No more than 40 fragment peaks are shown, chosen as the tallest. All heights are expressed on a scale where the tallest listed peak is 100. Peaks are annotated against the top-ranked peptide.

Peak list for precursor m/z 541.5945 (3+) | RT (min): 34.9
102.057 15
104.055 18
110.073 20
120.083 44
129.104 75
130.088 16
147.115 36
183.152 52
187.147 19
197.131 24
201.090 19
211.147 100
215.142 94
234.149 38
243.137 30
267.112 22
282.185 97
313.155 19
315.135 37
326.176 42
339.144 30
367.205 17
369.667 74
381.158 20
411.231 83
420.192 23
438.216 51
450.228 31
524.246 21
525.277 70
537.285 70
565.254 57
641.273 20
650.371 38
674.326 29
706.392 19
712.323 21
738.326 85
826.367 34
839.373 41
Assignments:
147.115 → y1 +K
234.149 → y2 +S
450.228 → y4 +SE
565.254 → y5 +D
712.323 → y6 +F
826.367 → y7 +N
339.144 → b3 +SNH
438.216 → b4 +V
537.285 → b5 +V
650.371 → b6 +I
129.104 → y1-H2O
130.088 → y1-NH3
102.057 → imm(E)
104.055 → imm(M)
110.073 → imm(H)
120.083 → imm(F)
Match: SNHVVIM[Oxidation]NFDSESK [near certain]
Modifications: oxidation on M7 | Molecular formula: C68H107N19O25S | Mass error: +13.0 ppm | Intensity explained: 36% | Cleavages seen: 10 of 13 | Measured neutral mass: 1621.762 Da | Stretches of unproven order: S1-H3, S11-E12

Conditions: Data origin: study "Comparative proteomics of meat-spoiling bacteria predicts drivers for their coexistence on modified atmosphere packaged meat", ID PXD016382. Experimental condition: material: bacterial cells; medium: meat simulation medium; time: exponential growth phase. The protease used was trypsin. For these measurements the instrument was Q Exactive HF-X and fragmentation was done by HCD.